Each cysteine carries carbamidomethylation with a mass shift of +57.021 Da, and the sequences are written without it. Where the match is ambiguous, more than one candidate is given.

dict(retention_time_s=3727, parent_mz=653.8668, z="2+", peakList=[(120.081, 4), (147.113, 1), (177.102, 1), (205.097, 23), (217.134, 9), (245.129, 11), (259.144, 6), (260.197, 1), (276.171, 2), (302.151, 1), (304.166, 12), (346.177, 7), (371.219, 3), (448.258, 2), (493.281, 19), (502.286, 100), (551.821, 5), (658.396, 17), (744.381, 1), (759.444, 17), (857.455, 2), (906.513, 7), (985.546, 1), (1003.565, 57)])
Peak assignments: 147.113 [y_1]; 260.197 [y_2]; 448.258 [y_4]; 658.396 [y_6]; 759.444 [y_7]; 906.513 [y_8]; 1003.565 [y_9]; 502.286 [y_9²⁺]; 551.821 [y_10²⁺]; 205.097 [b_2]; 304.166 [b_3]; 371.219 [y_7-H2O²⁺]; 985.546 [y_9-H2O]; 493.281 [y_9-H2O²⁺]; 177.102 [a_2]; 276.171 [a_3]; 217.134 [int. PF-CO]; 245.129 [int. PF]; 346.177 [int. PFT]; 120.081 [immonium F]
Sequence: FGVPFTPIGMLK
Estimated confidence: 0.99
Chemical formula: C64H99N13O14S
Theoretical neutral mass: 1305.7155 Da
Mass error: +2.7 ppm
Order not fixed by the main ion series: F1-G2, P7-I8, G9-M10

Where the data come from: The sample comes from Homo sapiens. These are HCD spectra.